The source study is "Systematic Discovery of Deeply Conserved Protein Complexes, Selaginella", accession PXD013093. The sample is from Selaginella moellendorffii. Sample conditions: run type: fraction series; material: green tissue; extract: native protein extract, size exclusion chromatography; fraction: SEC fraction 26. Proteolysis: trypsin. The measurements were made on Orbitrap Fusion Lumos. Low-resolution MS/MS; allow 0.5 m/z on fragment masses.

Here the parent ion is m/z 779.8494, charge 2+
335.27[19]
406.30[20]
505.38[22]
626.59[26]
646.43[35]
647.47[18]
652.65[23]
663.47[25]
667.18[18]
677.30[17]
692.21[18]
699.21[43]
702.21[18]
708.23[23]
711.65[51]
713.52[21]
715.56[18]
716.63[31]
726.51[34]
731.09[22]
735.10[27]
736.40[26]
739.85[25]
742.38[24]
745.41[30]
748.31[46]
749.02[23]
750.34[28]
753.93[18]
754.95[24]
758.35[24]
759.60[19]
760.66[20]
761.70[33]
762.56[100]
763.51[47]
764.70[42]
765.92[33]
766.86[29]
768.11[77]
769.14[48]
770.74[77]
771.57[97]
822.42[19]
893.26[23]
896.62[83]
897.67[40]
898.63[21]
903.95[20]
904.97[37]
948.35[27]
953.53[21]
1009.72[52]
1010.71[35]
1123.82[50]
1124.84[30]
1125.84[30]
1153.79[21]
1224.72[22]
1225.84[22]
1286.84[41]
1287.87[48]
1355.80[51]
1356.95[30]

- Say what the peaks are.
  335.27 y3, 406.30 y4, 505.38 y5 or y9(2+), 646.43 b6-NH3, 647.47 b6-NH3 M+1, 652.65 y6, 663.47 b6, 708.23 y12(2+), 770.74 parent-H2O(2+), 896.62 y8, 897.67 y8 M+1, 1009.72 y9, 1010.71 y9 M+1, 1123.82 y10, 1124.84 y10 M+1, 1153.79 b10, 1224.72 b11, 1286.84 y11, 1355.80 b12, 1356.95 b12 M+1

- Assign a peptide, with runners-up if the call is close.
  SGQYNLDEM(ox)VAMGK
ID confidence: 0.99

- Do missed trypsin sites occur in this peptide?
  It has none.